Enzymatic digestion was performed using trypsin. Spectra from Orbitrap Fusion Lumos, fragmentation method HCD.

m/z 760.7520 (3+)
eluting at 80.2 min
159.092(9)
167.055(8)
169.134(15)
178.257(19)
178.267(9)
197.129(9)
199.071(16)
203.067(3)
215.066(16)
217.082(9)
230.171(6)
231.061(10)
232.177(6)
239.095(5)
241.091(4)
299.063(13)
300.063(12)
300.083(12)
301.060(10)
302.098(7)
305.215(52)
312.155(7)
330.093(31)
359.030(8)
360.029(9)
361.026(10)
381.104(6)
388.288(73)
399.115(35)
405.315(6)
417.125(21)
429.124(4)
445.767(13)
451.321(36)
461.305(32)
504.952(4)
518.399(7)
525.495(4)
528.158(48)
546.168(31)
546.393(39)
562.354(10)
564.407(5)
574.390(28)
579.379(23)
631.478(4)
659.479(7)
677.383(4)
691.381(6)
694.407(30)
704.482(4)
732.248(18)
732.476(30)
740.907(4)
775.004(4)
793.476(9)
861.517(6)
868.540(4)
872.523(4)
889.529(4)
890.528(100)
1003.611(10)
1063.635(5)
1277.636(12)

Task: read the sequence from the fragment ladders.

The precursor sits at m/z 760.7520 with charge 3+, so the neutral mass is 2279.234 Da.

y-ion ladder, read starting at the C-terminus, from H2O plus a proton (19.018):
y1 451.321: +432.303 = K(+304.21)
y2 579.379: +128.058 = Q
y3 694.407: +115.028 = D
y4 793.476: +99.069 = V
y5 890.528: +97.052 = P
y6 1003.611: +113.083 = L/I
MH+ - last y ion: 1276.63 = an unresolved gap

b ladder, read from the N-terminal end, beginning with a proton (1.007):
b? 215.066: +214.059 = an unresolved gap
b? 330.093: +115.027 = D
b? 417.125: +87.032 = S
b? 546.168: +129.043 = E
b? 732.248: +186.080 = W
b? 1277.636: +545.388 = possibly K(+304.21) + L/I (order not shown)

Together the steps give [214.059 Da]DSEW[545.388 Da]LPVDQK[TMTpro], with each open stretch written as its mass. L stands for leucine or isoleucine, which have the same mass.

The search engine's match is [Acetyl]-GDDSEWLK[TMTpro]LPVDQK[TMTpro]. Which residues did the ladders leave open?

- [Acetyl]-GD: calculated 214.059, observed 214.059
- LK[TMTpro]: calculated 545.386, observed 545.388
The whole peptide comes to 2279.229 Da, against 2279.234 measured.

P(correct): 99%
Identified fragments:
159.092	imm(W)
169.134	int(PV-CO)
197.129	int(PV)
199.071	int(SE-H2O)
203.067	int(DS)
215.066	b2
217.082	int(SE)
231.061	int(DD)
302.098	a3
305.215	whole tag
312.155	int(PVD)
330.093	b3
399.115	b4-H2O
417.125	b4
445.767	y5++
451.321	y1
518.399	int(LK[TMTpro]-CO)
528.158	b5-H2O
546.168	b5
546.393	int(LK[TMTpro])
562.354	y2-NH3
579.379	y2
659.479	int(LK[TMTpro]L)
677.383	y3-NH3
694.407	y3
732.248	b6
732.476	int(WLK[TMTpro])
775.004	y8++
793.476	y4
861.517	int(EWLK[TMTpro])
872.523	y5-H2O
890.528	y5
1003.611	y6
1277.636	b8